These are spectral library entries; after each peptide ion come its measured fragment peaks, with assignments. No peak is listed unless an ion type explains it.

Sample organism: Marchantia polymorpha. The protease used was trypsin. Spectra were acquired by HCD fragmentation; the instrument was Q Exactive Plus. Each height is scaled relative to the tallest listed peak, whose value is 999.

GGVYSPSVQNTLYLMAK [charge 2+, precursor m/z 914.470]
101.072|100 [imm(Q)]
129.102|407 [y1-H2O]
130.086|108 [y1-NH3]
136.075|886 [imm(Y)]
147.112|319 [y1]
185.092|173 [int. SP]
186.124|98 [a3]
200.138|151 [y2-H2O]
201.123|117 [y2-NH3]
214.118|497 [b3]
218.150|228 [y2]
228.133|141 [int. VQ]
251.102|208 [int. YS]
349.188|344 [y3]
436.219|255 [a5]
446.204|117 [b5-H2O]
462.272|130 [y4]
464.213|231 [b5]
625.336|181 [y5]
674.353|100 [y12-NH3++]
682.864|776 [y12++]
726.378|221 [y13++]
738.422|101 [y6]
839.455|86 [y7]
953.516|189 [y8]
1064.535|93 [y9-NH3]
1081.571|327 [y9]
1364.721|999 [y12]
1451.753|352 [y13]
How sure: high

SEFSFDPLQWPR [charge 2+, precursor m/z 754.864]
102.055|28 [imm(E)]
120.080|636 [imm(F)]
175.118|53 [y1]
189.086|178 [a2]
207.112|95 [int. FS-CO]
211.142|26 [int. PL]
217.080|466 [b2]
235.106|160 [int. FS]
272.170|185 [y2]
339.201|48 [int. PLQ]
346.138|30 [b3-H2O]
350.132|37 [int. SFD]
364.148|114 [b3]
398.725|76 [y6++]
433.168|84 [b4-H2O]
451.181|49 [b4]
458.253|136 [y3]
497.200|66 [int. FSFD]
586.307|77 [y4]
796.442|999 [y6]
911.468|239 [y7]
1058.536|211 [y8]
1145.568|251 [y9]
1292.641|109 [y10]
How sure: high

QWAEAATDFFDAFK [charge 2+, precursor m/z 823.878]
101.071|78 [a1]
120.081|288 [imm(F)]
129.102|170 [y1-H2O]
130.086|82 [y1-NH3]
147.113|214 [y1]
159.091|148 [imm(W)]
201.087|489 [int. AE]
272.123|236 [int. AEA]
287.149|593 [a2]
294.180|206 [y2]
297.134|343 [b2-H2O]
298.117|334 [b2-NH3]
315.144|260 [b2]
365.221|206 [y3]
368.170|111 [b3-H2O]
369.155|370 [b3-NH3]
386.182|193 [b3]
480.246|156 [y4]
497.215|159 [b4-H2O]
498.197|272 [b4-NH3]
568.249|95 [b5-H2O]
569.235|178 [b5-NH3]
627.313|184 [y5]
774.381|315 [y6]
814.870|999 [precursor-H2O++]
855.373|102 [b8-H2O]
889.404|209 [y7]
990.456|443 [y8]
1061.491|598 [y9]
1132.532|556 [y10]
1243.559|72 [y11-H2O]
1261.576|282 [y11]
1264.514|91 [b11-H2O]
1332.609|599 [y12]
1335.546|81 [b12-H2O]
How sure: high

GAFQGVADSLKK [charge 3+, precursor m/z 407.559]
101.071|287 [a2]
120.081|999 [imm(F)]
129.066|128 [b2]
129.102|444 [y1-H2O]
130.086|91 [y1-NH3]
147.112|228 [y1]
157.097|65 [int. GV]
186.089|26 [int. QG]
191.117|43 [int. AF-CO]
219.112|19 [int. AF]
238.165|29 [y4++]
242.185|27 [int. LK]
274.101|32 [int. ADS]
275.207|72 [y2]
276.133|151 [b3]
322.188|21 [y6-H2O++]
331.197|60 [y6++]
333.154|35 [int. FQG]
388.291|24 [y3]
409.241|85 [y8++]
464.266|120 [y9-H2O++]
464.759|188 [y9-NH3++]
473.272|22 [y9++]
475.323|88 [y4]
546.803|19 [y10++]
590.350|86 [y5]
643.376|22 [y6-H2O]
661.386|232 [y6]
760.455|23 [y7]
817.475|167 [y8]
928.504|23 [y9-NH3]
How sure: high

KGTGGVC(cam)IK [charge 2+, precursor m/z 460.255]
101.108|79 [a1]
129.102|999 [y1-H2O]
130.086|240 [y1-NH3]
133.043|137 [imm(C(cam))]
147.113|418 [y1]
169.097|79 [b2-NH3]
186.123|109 [b2]
246.127|40 [int. C(cam)I-CO]
260.196|112 [y2]
274.122|24 [int. C(cam)I]
287.172|32 [b3]
322.150|22 [b7-NH3++]
344.193|23 [b4]
374.150|23 [int. GGVC(cam)]
387.199|31 [b8++]
401.216|25 [b5]
420.227|159 [y3]
451.250|250 [precursor-H2O++]
451.743|336 [precursor-NH3++]
483.258|24 [b6-NH3]
500.282|131 [b6]
519.296|30 [y4]
576.319|56 [y5]
633.339|192 [y6]
642.303|31 [b7-H2O]
643.286|34 [b7-NH3]
660.313|148 [b7]
716.375|37 [y7-H2O]
734.384|224 [y7]
745.400|66 [a8]
755.386|36 [b8-H2O]
773.396|198 [b8]
791.407|753 [y8]
How sure: high

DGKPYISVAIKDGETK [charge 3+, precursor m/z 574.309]
129.102|999 [y1-H2O]
130.086|53 [y1-NH3]
136.075|63 [imm(Y)]
147.113|86 [y1]
186.123|143 [int. GK]
201.123|25 [int. IS]
233.128|145 [int. PY-CO]
248.160|169 [y2]
261.123|227 [int. PY]
283.140|160 [b3-H2O]
301.151|44 [b3]
339.175|24 [y6++]
372.189|27 [b7-H2O++]
374.207|79 [int. PYI]
381.195|23 [b7++]
395.716|31 [y7++]
421.723|24 [b8-H2O++]
430.191|26 [int. KDGE]
431.237|54 [y8++]
434.224|75 [y4]
461.237|40 [int. PYIS]
474.259|44 [y13+++]
480.768|22 [y9++]
516.958|35 [y14+++]
524.286|50 [y10++]
531.241|24 [y5-H2O]
535.964|29 [y15+++]
549.250|124 [y5]
561.266|43 [b5]
568.304|36 [precursor-H2O+++]
580.828|76 [y11++]
631.344|25 [int. PYISVA]
662.360|61 [y12++]
674.348|59 [b6]
677.344|139 [y6]
701.879|49 [y13-H2O++]
710.886|550 [y13++]
743.373|56 [b7-H2O]
761.381|68 [b7]
790.427|101 [y7]
861.464|227 [y8]
931.485|39 [b9]
960.535|61 [y9]
1047.566|137 [y10]
1160.645|82 [y11]
How sure: high